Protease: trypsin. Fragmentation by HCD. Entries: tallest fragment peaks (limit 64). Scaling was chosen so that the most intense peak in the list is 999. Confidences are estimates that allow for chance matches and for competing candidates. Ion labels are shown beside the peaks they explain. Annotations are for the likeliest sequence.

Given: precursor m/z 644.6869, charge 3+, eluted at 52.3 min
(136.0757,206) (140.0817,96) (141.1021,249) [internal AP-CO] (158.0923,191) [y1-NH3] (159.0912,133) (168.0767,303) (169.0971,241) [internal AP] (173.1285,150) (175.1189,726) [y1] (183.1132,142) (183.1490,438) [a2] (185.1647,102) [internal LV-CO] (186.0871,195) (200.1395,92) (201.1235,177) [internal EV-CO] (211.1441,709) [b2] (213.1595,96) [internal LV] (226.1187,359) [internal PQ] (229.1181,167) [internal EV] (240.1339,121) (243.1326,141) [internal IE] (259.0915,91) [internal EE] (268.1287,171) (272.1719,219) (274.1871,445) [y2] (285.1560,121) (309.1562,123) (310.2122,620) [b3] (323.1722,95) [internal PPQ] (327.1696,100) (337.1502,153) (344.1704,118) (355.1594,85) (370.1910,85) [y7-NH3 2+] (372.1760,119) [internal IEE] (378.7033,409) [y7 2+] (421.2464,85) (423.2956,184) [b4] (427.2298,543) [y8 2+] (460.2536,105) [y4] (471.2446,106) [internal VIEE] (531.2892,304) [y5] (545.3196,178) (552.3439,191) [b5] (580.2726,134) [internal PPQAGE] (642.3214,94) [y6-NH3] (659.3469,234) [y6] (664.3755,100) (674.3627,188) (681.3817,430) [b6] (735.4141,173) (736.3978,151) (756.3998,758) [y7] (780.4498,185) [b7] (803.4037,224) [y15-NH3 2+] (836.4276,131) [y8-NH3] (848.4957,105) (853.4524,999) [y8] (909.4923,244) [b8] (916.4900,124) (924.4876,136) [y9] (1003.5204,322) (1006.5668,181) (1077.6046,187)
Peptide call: PLVIEEVEVAPPQAGEVR
Posterior probability: 99%
Lower-ranked matches: none
Modifications: none | Monoisotopic mass: 1931.0364 Da | Explained intensity: 71% | Cleavages seen: 15 of 17 | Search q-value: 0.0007 | Precursor neutral mass: 1931.039 Da